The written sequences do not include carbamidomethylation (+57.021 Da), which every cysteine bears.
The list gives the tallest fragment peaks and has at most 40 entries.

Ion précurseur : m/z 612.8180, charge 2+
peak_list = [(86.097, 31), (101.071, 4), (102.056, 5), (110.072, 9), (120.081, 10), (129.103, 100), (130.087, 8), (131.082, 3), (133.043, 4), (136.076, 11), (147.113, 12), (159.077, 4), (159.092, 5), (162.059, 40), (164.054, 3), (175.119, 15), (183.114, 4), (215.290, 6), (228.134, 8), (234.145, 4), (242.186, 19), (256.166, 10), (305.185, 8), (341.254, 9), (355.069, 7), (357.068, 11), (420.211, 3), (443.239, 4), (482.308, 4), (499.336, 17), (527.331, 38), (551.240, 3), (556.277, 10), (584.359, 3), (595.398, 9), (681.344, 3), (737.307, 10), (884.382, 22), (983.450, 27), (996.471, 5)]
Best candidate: IKVFGEMDASK
How sure: 99%
Elemental formula: C54H89N13O17S
Calculated monoisotopic mass: 1223.6220 Da
Precursor error: -0.5 ppm
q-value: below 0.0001
Protein match: Glyceraldehyde-3-phosphate dehydrogenase (Esi_0378_0002, D7FZL5)
Measured neutral mass: 1223.621 Da
Order not fixed by the main ion series: G5-M7
Fragment ions:
86.097,immonium L/I
102.056,immonium E
120.081,immonium F
129.103,y1-H2O
130.087,y1-NH3
131.082,internal-AS-CO
147.113,y1
159.077,internal-AS
234.145,y2
242.186,b2
305.185,y3
341.254,b3
420.211,y4
527.331,b5-H2O
556.277,y10 2+
737.307,y7
884.382,y8
983.450,y9

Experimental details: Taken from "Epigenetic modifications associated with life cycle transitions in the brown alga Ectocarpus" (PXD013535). The sample comes from Ectocarpus siliculosus. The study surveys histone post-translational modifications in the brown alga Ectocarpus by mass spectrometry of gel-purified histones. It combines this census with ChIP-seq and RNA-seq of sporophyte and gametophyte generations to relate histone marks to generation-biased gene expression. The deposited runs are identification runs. Sample conditions: strain: Ec32; material: histones from isolated nuclei; extract: acid-extracted histones, SDS-PAGE gel band, protease digest. The proteins had been digested by trypsin. Acquisition: HCD on Q Exactive HF-X.